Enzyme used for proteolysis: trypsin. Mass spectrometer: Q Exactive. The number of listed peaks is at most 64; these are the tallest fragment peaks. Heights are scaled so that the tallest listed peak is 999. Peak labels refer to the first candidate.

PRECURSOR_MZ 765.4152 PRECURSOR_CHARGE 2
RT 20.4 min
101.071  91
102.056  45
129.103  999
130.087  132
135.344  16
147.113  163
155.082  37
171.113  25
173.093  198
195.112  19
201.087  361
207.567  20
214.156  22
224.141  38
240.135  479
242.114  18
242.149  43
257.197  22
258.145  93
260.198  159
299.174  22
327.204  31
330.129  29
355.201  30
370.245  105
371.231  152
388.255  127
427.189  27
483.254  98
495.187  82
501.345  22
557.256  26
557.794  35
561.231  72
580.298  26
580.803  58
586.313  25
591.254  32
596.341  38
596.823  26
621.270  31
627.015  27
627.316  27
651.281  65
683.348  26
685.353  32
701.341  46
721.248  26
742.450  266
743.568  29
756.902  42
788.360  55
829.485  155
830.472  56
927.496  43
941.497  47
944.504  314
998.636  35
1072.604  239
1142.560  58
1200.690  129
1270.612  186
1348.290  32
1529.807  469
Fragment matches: 129.103 is y1-H2O, 240.135 is int EK-H2O, 1529.807 is p, 201.087 is b2, 944.504 is y9, 742.450 is y7, 1072.604 is y10, 173.093 is a2, 1270.612 is b12, 147.113 is y1, 260.198 is y2, 829.485 is y8, 371.231 is y3-NH3, 130.087 is y1-NH3, 1200.690 is y11, 388.255 is y3, 370.245 is y3-H2O, 483.254 is int PSGIQ, 258.145 is int EK, 101.071 is imm(Q), 1142.560 is b11, 701.341 is b6, 102.056 is imm(E), 242.149 is int IQ, 927.496 is y9-NH3, 756.902 is p-NH3++, 596.341 is int PSGIQI, 330.129 is b3, 627.316 is b12-NH3++, 683.348 is b6-H2O, 586.313 is b5, 171.113 is int GI, 257.197 is int KK, 214.156 is int IQ-CO, 501.345 is y4, 242.114 is int PSG
Assignment: AEEKKDSPSGIQIK (99%)
Modified residues: none | Monoisotopic mass: 1528.8097 Da | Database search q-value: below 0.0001 | Precursor neutral mass: 1528.816 Da | Residues the ladder does not order: A1-E2, P8-G10